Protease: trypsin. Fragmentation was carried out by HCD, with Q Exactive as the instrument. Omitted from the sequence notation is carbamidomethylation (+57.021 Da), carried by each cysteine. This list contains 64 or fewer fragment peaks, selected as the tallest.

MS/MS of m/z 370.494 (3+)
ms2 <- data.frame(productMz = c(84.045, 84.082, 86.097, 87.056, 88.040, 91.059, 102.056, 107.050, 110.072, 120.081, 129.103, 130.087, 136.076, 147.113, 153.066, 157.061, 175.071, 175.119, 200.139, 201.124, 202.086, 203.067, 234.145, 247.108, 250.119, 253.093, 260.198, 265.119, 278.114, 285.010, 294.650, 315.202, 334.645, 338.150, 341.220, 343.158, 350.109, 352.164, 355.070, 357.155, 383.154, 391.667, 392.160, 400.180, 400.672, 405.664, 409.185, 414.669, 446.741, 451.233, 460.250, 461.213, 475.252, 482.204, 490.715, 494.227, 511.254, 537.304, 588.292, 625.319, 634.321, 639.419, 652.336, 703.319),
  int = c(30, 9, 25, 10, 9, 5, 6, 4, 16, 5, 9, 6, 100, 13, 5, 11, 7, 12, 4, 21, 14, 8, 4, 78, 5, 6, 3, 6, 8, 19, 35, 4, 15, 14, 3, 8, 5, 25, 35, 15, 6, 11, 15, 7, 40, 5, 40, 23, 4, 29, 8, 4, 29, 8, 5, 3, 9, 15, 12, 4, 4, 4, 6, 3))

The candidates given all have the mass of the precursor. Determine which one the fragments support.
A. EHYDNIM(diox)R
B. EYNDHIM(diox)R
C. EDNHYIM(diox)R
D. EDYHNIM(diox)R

Result: B, EYNDHIM(diox)R.

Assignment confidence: very likely
What each peak is: y1 +R at 175.119 | y2 +M(diox) at 338.150 | y3 +I at 451.233 | y4 +H at 588.292 | y4^2+ at 294.650 | y5 +D at 703.319 | y5^2+ at 352.164 | y6^2+ +N at 409.185 | y7^2+ +Y at 490.715 | y5-H2O^2+ at 343.158 | y6-H2O^2+ at 400.180 | y6-NH3^2+ at 400.672 | y7-NH3^2+ at 482.204 | a1 at 102.056 | a2 at 265.119 | internal YN-CO at 250.119 | internal DH at 253.093 | internal YN at 278.114 | E-H2O immonium at 84.045 | L/I immonium at 86.097 | N immonium at 87.056 | D immonium at 88.040 | H immonium at 110.072 | Y immonium at 136.076